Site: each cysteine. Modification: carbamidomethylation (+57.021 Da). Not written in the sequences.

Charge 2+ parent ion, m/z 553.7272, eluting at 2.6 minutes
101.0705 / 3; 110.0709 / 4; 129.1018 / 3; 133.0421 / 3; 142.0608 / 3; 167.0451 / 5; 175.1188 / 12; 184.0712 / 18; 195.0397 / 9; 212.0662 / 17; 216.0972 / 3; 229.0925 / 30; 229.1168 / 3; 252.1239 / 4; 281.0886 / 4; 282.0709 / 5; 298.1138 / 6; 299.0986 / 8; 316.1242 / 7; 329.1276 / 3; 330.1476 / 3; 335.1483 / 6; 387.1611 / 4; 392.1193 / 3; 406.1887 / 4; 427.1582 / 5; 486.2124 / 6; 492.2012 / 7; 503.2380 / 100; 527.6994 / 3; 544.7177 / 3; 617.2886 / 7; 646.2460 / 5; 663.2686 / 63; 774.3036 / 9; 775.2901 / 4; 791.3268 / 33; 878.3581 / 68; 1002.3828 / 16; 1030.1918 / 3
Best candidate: NNSQCPACR
How sure: 0.99
Chemical formula: C40H67N17O16S2
Mass error: +0.5 ppm
Explained intensity: 79%
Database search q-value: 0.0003
Measured neutral mass: 1105.440 Da
Residues whose order the peaks leave open: none
Annotation:
175.1188,y1
335.1483,y2
406.1887,y3
503.2380,y4
252.1239,y4^2+
663.2686,y5
791.3268,y6
878.3581,y7
229.0925,b2
316.1242,b3
486.2124,y4-17
646.2460,y5-17
774.3036,y6-17
212.0662,b2-17
298.1138,b3-18
299.0986,b3-17
427.1582,b4-17
544.7177,parent-18^2+
216.0972,int. SQ
329.1276,int. CPA
101.0705,immonium Q
133.0421,immonium C(cam)

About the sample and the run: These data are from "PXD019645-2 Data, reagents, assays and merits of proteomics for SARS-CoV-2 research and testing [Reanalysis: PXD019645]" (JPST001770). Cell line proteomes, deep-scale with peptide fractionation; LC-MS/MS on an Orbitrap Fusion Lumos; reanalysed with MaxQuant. The protein sample was treated with trypsin for digestion. The data come from Orbitrap Fusion Lumos.